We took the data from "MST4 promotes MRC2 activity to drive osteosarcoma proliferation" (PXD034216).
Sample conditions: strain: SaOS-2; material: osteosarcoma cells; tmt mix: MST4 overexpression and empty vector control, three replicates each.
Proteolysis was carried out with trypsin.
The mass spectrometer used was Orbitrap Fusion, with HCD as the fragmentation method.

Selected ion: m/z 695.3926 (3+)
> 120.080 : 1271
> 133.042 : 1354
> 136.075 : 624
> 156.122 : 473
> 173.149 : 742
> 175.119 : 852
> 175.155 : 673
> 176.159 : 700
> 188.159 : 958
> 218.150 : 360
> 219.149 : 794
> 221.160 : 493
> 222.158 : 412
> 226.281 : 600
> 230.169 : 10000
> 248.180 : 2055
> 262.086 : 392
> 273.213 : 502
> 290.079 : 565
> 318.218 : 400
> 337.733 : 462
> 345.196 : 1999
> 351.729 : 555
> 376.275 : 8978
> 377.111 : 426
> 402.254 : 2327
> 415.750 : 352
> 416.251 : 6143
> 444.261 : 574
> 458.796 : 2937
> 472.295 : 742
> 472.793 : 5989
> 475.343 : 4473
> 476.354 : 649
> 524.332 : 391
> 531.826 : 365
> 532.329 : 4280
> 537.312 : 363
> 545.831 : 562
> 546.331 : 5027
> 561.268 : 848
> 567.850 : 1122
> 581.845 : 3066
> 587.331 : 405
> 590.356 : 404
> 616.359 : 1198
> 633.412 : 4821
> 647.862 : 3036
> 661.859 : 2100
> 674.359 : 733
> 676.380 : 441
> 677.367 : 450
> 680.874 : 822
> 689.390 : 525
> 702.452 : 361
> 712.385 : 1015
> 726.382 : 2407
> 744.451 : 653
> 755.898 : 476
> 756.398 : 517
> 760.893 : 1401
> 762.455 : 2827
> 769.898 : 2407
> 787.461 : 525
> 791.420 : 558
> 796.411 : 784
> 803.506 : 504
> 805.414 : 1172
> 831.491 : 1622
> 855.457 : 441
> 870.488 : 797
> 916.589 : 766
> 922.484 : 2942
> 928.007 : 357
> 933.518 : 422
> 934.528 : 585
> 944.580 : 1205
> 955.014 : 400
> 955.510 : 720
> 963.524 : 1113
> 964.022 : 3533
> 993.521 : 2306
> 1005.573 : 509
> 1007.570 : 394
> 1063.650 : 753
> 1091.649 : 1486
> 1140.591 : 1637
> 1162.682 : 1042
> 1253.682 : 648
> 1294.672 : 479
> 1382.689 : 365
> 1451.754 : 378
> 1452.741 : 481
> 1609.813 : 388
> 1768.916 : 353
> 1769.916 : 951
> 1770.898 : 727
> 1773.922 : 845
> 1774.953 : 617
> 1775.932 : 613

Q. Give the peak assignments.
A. 376.275 is y1 +K[TMT6plex], 475.343 is y2 +V, 633.412 is y4 +SA, 762.455 is y5 +E, 922.484 is y6 +C[Carbamidomethyl], 993.521 is y7 +A, 1140.591 is y8 +F, 1253.682 is y9 +L, 870.488 is y11 2+ +K[TMT6plex]E, 345.196 is b1 +[TMT6plex]-D, 702.452 is b2 +K[TMT6plex], 351.729 is b2 2+, 831.491 is b3 +E, 416.251 is b3 2+, 944.580 is b4 +L, 472.793 is b4 2+, 1091.649 is b5 +F, 546.331 is b5 2+, 1162.682 is b6 +A, 581.845 is b6 2+, 661.859 is b7 2+ +C[Carbamidomethyl], 1451.754 is b8 +E, 726.382 is b8 2+, 769.898 is b9 2+ +S, 1609.813 is b10 +A, 805.414 is b10 2+, 760.893 is b9-H2O 2+, 796.411 is b10-H2O 2+, 803.506 is a3, 916.589 is a4, 1063.650 is a5, 689.390 is precursor-H2O 3+, 262.086 is int C[Carbamidomethyl]E-CO, 290.079 is int C[Carbamidomethyl]E, 377.111 is int C[Carbamidomethyl]ES, 120.080 is immonium F, 133.042 is immonium C(cam), 230.169 is intact tag

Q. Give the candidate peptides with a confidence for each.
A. [TMT6plex]-DK[TMT6plex]ELFAC[Carbamidomethyl]ESAVK[TMT6plex]
Certainty: almost certain, 99%
Next best: none

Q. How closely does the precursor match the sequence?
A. Error in ppm: -1.6 (calculated m/z 695.3937).

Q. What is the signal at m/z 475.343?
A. Identity of m/z 475.343: y2 - the last 2 residues (VK), charge 1+.